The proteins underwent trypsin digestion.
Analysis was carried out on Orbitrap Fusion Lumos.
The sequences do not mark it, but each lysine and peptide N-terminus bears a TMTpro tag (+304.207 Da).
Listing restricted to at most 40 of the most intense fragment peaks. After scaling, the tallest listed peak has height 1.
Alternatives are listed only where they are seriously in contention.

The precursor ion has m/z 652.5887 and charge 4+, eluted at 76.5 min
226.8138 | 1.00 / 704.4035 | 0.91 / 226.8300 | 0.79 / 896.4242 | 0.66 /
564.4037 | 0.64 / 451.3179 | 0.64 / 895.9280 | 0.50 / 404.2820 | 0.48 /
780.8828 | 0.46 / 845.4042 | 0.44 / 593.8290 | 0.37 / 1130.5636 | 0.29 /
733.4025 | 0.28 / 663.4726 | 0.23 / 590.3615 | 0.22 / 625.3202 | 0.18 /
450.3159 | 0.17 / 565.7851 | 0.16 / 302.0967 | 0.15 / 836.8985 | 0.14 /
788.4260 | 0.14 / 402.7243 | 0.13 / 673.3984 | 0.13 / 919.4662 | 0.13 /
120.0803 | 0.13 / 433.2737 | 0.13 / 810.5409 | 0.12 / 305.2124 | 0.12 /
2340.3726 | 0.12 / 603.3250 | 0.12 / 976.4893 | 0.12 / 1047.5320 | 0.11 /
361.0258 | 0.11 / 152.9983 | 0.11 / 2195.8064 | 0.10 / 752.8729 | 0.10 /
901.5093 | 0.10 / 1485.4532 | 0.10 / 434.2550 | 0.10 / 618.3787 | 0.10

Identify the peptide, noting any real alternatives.
VWNITEGSDDERIDAAIAATR
P(correct): 0.99

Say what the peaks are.
673.3984 -> y7; 788.4260 -> y8 +D; 901.5093 -> y9 +I; 593.8290 -> y11(2+) +ER; 780.8828 -> y15(2+); 845.4042 -> y16(2+) +E; 895.9280 -> y17(2+) +T; 404.2820 -> b1 +V; 590.3615 -> b2 +W; 704.4035 -> b3 +N; 836.8985 -> y16-NH3(2+); 305.2124 -> tag ion; 896.4242 -> y17(2+) 13C
Apparently also in the isolation window: EIADADGATFVLK (3+), giving 451.3179 -> y1; 564.4037 -> y2; 618.3787 -> b3; 663.4726 -> y3; 733.4025 -> b4; 810.5409 -> y4; 919.4662 -> b6; 976.4893 -> b7; 1047.5320 -> b8